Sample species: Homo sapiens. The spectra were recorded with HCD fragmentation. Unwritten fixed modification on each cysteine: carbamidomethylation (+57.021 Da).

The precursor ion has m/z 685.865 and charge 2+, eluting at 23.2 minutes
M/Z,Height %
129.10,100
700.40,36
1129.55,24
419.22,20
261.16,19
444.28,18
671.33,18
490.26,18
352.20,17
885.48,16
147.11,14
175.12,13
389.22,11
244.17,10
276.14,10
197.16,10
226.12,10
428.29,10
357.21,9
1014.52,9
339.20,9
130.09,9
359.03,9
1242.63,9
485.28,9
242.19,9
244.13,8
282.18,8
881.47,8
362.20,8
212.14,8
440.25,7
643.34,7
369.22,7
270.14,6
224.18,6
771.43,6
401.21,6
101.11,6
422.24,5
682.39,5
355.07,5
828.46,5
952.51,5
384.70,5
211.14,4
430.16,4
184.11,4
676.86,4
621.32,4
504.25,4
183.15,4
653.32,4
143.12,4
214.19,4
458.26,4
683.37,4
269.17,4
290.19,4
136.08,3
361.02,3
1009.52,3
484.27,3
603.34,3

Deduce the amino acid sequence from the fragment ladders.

The precursor at m/z 685.865 with charge 2+ has a neutral mass of 1369.715 Da.

Reading from the C-terminal end, the y series starts at water plus a proton (19.018):
y1 147.11: +128.09 = K
y2 261.16: +114.05 = N
y3 362.20: +101.04 = T
y4 419.22: +57.02 = G
y5 490.26: +71.04 = A
y6 603.34: +113.08 = L/I
y7 700.40: +97.06 = P
y8 771.43: +71.03 = A
y9 828.46: +57.03 = G
y10 885.48: +57.02 = G
y11 1014.52: +129.04 = possibly E
y12 1129.55: +115.03 = D
y13 1242.63: +113.08 = L/I
End of the y ladder to MH+: 128.09 = K

b-ion series, N-terminus onward, starting at 1.007 (a proton):
b2 242.19: +241.18 = possibly K + L/I (order not shown)
b3 357.21: +115.02 = D
b? 671.33: +314.12 = possibly Q + W (order not shown)
b? 881.47: +210.14 = possibly L/I + P (order not shown)
b? 952.51: +71.04 = A
b? 1009.52: +57.01 = G
Step from the last b ion to MH+ less water: 343.19 = an unread stretch

That gives KLD<129.04>GGAPLAGTNK; these steps do not settle the rest. L stands for leucine or isoleucine, which have the same mass.

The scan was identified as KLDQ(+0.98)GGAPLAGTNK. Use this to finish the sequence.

Q(+0.98) weighs 129.043, for the gap of 129.04.
Peptide mass: 1369.720 Da (calculated).

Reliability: confident
Fragment annotation: y1 (147.11); y2 (261.16); y3 (362.20); y4 (419.22); y5 (490.26); y6 (603.34); y7 (700.40); y8 (771.43); y9 (828.46); y10 (885.48); y11 (1014.52); y12 (1129.55); y13 (1242.63); b2 (242.19); b3 (357.21); b7 (671.33); b8^2 (384.70); b9 (881.47); b10 (952.51); b11 (1009.52); y1-H2O (129.10); y1-NH3 (130.09); y2-NH3 (244.13); y4-H2O (401.21); y7-H2O (682.39); y7-NH3 (683.37); b2-H2O (224.18); b3-H2O (339.20); b7-H2O (653.32); a1 (101.11); a2 (214.19); a7 (643.34); prec-H2O^2 (676.86); internal-PL-CO (183.15); internal-PL (211.14); internal-GAP (226.12); internal-APL (282.18); internal-PLAGT (440.25)